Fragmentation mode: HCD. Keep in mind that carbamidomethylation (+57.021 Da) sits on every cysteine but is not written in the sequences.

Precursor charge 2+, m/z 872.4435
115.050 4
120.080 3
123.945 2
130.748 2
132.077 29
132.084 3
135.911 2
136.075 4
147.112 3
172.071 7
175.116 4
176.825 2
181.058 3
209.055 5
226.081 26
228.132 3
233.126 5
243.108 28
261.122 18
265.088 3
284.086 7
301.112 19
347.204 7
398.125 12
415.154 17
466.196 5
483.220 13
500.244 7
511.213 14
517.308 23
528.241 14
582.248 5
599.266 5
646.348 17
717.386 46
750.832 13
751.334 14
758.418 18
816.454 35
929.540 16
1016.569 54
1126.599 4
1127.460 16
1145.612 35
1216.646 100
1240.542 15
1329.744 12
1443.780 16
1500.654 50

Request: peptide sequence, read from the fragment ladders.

Converting the precursor at m/z 872.4435 (2+) to neutral mass gives 1742.872 Da.

y ladder (C-terminus first), start = water + proton (19.018):
y1 175.116: +156.098 = R
y3 347.204: +172.088 = a gap that could be A + T
y5 517.308: +170.104 = a gap that could be A + V, or G + L/I
y6 646.348: +129.040 = E
y7 717.386: +71.038 = A
y8 816.454: +99.068 = V
y9 929.540: +113.086 = L/I
y10 1016.569: +87.029 = S
y11 1145.612: +129.043 = E
y12 1216.646: +71.034 = A
y13 1329.744: +113.098 = L/I
y14 1443.780: +114.036 = N
From: last y ion; to: whole peptide (MH+); difference: 300.10 = a stretch of undetermined residues

b-ion ladder, read starting at the N-terminus, from a single proton (1.007):
b2 172.071: +171.064 = a gap that could be G + N
b3 301.112: +129.041 = E
b4 415.154: +114.042 = N
b5 528.241: +113.087 = L/I

Combined: {171.064}ENLAESLVAE{170.104}{172.088}R. These steps give only the mass of each gap. L is written for L/I.

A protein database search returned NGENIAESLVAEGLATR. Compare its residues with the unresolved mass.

171.064: NG, 171.064 by calculation
170.104: GL, 170.106 by calculation
172.088: AT, 172.085 by calculation
Total: 1742.880 Da calculated, 1742.872 Da from the precursor.

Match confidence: 0.99
What each peak is: y12 at 1216.65, y10 at 1016.57, y7 at 717.39, y11 at 1145.61, y8 at 816.45, y5 at 517.31, b3 at 301.11, y6 at 646.35, b4 at 415.15, y9 at 929.54, y14 at 1443.78, b5 at 528.24, b5-NH3 at 511.21, b4-NH3 at 398.13, y13 at 1329.74, b2 at 172.07, a5 at 500.24, y3 at 347.20, b3-NH3 at 284.09, b6-NH3 at 582.25, y1 at 175.12, NI internal at 228.13